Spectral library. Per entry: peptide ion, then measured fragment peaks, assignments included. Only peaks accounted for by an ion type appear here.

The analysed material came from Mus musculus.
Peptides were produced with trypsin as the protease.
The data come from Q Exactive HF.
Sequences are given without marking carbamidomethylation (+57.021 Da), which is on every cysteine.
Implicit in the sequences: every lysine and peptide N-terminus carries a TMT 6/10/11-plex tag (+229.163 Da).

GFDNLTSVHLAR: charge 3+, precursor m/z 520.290
110.072;660 [H immonium] / 120.081;145 [F immonium] / 158.092;63 [y1-NH3]
175.119;345 [y1] / 229.130;45 [y2-NH3] / 230.170;999 [cleaved tag]
246.157;107 [y2] / 248.653;175 [y4(2+)] / 287.192;158 [b1]
306.156;76 [internal-SVH-H2O] / 324.167;145 [internal-SVH] / 342.213;37 [y3-NH3]
359.241;207 [y3] / 406.266;119 [a2] / 425.214;54 [internal-TSVH]
434.260;193 [b2] / 479.273;58 [y4-NH3] / 496.300;220 [y4]
549.288;859 [b3] / 595.368;95 [y5] / 635.334;110 [a4]
663.332;823 [b4] / 682.401;242 [y6] / 748.419;127 [a5]
776.417;95 [b5] / 783.448;189 [y7]
Confidence: 0.99